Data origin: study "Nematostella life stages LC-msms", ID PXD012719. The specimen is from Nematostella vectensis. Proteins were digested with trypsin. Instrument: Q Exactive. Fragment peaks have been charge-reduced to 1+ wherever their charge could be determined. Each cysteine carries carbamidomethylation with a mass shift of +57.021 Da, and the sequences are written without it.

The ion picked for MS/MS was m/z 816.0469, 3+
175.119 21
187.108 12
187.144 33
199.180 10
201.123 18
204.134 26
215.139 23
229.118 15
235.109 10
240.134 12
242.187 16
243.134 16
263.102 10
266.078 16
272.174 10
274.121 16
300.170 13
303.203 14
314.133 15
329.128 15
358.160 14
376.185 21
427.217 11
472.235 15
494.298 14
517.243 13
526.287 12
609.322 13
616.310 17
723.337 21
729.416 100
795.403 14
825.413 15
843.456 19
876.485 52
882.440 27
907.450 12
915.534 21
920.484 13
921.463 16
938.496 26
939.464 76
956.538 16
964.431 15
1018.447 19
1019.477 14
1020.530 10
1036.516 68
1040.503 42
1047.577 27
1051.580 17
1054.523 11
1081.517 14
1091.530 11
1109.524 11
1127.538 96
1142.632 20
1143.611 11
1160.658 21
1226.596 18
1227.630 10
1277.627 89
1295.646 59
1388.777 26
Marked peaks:
- 1127.538: y10
- 939.464: y8
- 1040.503: y9
- 882.440: y7
- 204.134: y3++
- 1018.447: b10
- 1226.596: y11
- 616.310: b6
- 242.187: y2-H2O
- 329.128: b3-H2O
- 494.298: y4
- 795.403: y6
- 517.243: b5
- 609.322: y5
- 187.108: b2
- 1109.524: y10-H2O
Possible sequences: {"VSCLGVTEDGMAVSTGSWDSFLK": "99%"}
Chemical formula: C105H164N26O37S2; Mass error: -0.1 ppm; Cleavages seen: 13 of 22; Measured neutral mass: 2445.119 Da